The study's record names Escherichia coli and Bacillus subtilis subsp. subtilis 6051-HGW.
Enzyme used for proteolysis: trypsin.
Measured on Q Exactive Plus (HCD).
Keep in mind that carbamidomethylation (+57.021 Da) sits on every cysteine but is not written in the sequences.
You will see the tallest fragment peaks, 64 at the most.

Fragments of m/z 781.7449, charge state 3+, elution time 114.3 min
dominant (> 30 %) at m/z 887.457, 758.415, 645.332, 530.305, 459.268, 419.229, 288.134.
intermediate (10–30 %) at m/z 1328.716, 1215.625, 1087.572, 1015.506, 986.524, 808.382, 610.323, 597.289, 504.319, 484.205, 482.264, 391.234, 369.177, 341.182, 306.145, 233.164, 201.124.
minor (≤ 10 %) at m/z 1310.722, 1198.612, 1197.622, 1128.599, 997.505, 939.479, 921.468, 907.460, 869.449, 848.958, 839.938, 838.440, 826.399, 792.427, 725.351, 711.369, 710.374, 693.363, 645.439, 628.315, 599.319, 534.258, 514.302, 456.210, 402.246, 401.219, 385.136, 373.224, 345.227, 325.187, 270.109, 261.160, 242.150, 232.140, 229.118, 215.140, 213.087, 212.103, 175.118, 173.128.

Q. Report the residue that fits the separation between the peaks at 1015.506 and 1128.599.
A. The distance between the peaks is 113.093, which fits the residue mass of leucine or isoleucine (L/I), 113.084.

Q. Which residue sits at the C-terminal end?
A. Arginine, R.

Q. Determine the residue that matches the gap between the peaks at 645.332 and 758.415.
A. Taking the difference yields 113.083, in agreement with leucine or isoleucine (L/I), residue mass 113.084.

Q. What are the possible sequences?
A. {"GTFIIDPDGVIQTVEIN[Deamidated]AGGIGR": 0.99}

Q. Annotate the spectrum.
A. [(175.12, "y1"), (232.14, "y2"), (345.23, "y3"), (402.25, "y4"), (459.27, "y5"), (530.31, "y6"), (645.33, "y7"), (758.42, "y8"), (887.46, "y9"), (986.52, "y10"), (1087.57, "y11"), (1215.63, "y12"), (1328.72, "y13"), (306.15, "b3"), (419.23, "b4"), (1015.51, "b10"), (1128.60, "b11"), (869.45, "y9-H2O"), (1197.62, "y12-H2O"), (1198.61, "y12-NH3"), (599.32, "y12-H2O++"), (839.94, "y17-H2O++"), (288.13, "b3-H2O"), (401.22, "b4-H2O"), (514.30, "b5-H2O"), (997.51, "b10-H2O"), (391.23, "a4"), (173.13, "int(TV-CO)"), (201.12, "int(TV)"), (213.09, "int(DP)"), (229.12, "int(ID)"), (233.16, "int(FI-CO)"), (242.15, "int(IQ)"), (261.16, "int(FI)"), (270.11, "int(PDG)"), (369.18, "int(PDGV)"), (385.14, "int(DPDG)"), (482.26, "int(PDGVI)"), (610.32, "int(PDGVIQ)")]

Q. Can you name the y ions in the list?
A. y1, y2, y3, y4, y5, y6, y7, y8, y9, y10, y11, y12 and y13.

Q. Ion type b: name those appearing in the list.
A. b3, b4, b10 and b11.

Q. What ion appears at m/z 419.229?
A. Peak m/z 419.229 -> b4: the first 4 residues (GTFI), charge 1+.

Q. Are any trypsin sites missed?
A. None.